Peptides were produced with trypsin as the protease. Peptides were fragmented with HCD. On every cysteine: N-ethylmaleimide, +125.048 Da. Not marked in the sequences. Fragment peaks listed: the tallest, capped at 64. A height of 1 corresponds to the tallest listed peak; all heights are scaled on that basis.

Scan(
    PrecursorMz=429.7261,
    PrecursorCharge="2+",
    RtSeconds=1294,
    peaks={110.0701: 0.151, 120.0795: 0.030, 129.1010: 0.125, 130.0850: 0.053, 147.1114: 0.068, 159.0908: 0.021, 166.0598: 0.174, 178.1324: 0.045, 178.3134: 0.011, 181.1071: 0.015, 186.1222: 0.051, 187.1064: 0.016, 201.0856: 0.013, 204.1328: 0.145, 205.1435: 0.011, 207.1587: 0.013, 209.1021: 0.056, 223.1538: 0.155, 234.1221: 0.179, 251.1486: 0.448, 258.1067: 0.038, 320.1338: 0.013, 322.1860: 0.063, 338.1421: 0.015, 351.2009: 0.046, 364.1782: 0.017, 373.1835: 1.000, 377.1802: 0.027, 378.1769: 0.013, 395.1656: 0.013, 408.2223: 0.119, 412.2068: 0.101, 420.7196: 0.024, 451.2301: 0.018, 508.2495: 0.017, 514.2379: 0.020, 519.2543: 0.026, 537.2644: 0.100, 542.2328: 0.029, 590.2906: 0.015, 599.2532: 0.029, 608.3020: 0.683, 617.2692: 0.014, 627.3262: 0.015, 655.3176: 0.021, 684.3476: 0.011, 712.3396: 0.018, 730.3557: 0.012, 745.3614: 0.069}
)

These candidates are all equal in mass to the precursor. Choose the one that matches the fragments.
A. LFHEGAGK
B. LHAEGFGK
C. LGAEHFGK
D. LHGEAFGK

B; LHAEGFGK. Matches (b and y ions) = 6 for A, 14 for B, 8 for C and 10 for D.

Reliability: secure, 99%
Peaks accounted for: 147.11 (y1); 204.13 (y2); 351.20 (y3); 408.22 (y4); 537.26 (y5); 608.30 (y6); 745.36 (y7); 373.18 (y7 2+); 251.15 (b2); 322.19 (b3); 451.23 (b4); 508.25 (b5); 655.32 (b6); 712.34 (b7); 129.10 (y1-H2O); 130.09 (y1-NH3); 186.12 (y2-H2O); 187.11 (y2-NH3); 519.25 (y5-H2O); 590.29 (y6-H2O); 364.18 (y7-H2O 2+); 223.15 (a2); 627.33 (a6); 684.35 (a7); 420.72 (parent-H2O 2+); 181.11 (internal HA-CO); 201.09 (internal AE); 209.10 (internal HA); 258.11 (internal AEG); 320.13 (internal HAE-H2O); 338.14 (internal HAE); 395.17 (internal HAEG); 110.07 (immonium H); 120.08 (immonium F)